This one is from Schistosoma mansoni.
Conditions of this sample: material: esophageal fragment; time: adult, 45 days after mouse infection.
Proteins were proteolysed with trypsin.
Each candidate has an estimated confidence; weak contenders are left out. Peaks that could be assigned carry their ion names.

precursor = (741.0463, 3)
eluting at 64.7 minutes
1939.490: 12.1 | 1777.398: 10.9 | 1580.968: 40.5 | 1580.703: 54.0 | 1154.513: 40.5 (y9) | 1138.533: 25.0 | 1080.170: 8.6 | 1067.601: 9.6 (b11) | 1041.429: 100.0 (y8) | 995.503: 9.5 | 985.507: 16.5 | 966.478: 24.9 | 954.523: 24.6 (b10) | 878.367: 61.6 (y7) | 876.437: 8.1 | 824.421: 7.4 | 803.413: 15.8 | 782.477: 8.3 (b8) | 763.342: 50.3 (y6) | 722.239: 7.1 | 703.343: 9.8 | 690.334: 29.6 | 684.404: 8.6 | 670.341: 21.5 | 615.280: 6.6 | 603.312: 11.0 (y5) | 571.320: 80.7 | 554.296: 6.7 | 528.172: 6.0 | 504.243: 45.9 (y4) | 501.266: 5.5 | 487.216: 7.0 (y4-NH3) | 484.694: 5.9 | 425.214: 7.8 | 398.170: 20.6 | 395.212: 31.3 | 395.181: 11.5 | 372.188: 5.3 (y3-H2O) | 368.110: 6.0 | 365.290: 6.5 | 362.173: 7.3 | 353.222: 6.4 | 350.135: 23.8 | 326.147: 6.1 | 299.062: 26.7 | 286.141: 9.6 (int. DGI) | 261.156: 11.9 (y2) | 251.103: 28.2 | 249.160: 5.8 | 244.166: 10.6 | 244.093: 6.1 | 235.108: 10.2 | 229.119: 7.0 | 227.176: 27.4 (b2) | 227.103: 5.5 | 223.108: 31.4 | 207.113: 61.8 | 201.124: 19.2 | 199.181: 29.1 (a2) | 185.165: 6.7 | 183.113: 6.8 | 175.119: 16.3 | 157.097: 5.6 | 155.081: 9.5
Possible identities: {"ILLAQSGVDGIIYDC[Carbamidomethyl]VNENK": "99%"}
Chemical formula: C96H157N25O33S
Intensity explained: 35%
Backbone bonds with an ion: 10 of 19
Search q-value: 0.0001
Residues whose order the peaks leave open: L3-V8, D9-G10, N17-E18, N19-K20